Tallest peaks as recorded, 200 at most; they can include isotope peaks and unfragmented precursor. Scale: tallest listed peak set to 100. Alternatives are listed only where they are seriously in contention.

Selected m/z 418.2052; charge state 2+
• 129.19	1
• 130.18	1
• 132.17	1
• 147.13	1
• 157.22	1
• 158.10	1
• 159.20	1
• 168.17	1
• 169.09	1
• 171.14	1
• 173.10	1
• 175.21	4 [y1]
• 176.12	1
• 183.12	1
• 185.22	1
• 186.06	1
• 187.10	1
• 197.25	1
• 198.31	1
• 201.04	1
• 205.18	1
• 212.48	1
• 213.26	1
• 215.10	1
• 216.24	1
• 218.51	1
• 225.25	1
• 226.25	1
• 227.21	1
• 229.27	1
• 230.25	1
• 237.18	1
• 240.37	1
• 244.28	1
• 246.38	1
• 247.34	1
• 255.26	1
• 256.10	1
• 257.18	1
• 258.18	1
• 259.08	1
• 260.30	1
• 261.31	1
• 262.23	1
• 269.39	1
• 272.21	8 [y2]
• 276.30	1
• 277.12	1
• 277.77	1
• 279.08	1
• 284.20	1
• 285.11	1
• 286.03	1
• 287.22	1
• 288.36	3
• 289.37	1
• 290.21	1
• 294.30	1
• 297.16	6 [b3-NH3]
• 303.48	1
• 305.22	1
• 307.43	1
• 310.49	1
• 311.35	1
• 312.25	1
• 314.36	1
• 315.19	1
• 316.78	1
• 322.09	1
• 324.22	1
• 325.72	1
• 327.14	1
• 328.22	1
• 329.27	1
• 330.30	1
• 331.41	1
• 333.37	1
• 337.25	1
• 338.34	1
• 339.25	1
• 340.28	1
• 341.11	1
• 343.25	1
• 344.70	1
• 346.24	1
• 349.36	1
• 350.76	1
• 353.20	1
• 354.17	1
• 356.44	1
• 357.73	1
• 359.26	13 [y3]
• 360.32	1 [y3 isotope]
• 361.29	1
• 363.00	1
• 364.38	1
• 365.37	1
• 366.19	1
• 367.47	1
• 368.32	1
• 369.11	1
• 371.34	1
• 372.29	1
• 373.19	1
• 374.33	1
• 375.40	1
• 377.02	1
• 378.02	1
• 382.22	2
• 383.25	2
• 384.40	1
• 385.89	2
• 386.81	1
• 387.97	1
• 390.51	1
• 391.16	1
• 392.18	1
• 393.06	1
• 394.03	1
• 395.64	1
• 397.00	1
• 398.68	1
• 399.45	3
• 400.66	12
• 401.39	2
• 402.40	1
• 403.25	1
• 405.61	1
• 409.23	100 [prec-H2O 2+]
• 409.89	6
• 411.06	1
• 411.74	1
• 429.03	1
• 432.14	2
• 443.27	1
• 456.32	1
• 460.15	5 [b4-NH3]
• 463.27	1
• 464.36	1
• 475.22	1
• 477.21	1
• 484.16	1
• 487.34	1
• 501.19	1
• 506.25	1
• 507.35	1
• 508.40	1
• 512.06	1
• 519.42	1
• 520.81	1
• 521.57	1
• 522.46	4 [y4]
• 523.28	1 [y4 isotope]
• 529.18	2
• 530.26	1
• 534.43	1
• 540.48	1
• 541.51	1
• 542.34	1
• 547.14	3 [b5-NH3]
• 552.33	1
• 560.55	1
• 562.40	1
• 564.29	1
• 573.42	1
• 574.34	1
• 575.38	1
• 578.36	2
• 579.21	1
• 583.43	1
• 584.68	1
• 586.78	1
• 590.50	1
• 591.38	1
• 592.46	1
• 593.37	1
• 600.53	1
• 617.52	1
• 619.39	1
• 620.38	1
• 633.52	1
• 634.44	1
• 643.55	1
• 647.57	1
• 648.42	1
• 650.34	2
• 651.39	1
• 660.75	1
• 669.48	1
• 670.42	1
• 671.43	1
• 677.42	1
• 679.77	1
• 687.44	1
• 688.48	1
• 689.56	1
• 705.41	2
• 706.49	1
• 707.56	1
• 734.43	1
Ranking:
  QGQYSPR	firm
Chemical formula: C35H54N12O12 | Theoretical neutral mass: 834.3984 Da | Precursor error: -3.1 ppm | Backbone bonds with an ion: 4 of 6

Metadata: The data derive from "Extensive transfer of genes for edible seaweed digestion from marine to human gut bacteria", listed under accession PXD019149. Source organism: Bacteroides thetaiotaomicron. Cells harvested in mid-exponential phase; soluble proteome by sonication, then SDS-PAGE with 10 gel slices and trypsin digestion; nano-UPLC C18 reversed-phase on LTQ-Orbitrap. Sample conditions: strain: 3731. For digestion, trypsin was used. The peptide ions were fragmented by CID; the mass spectrometer was LTQ Orbitrap Classic. MS2 resolution: low (0.5 m/z tolerance).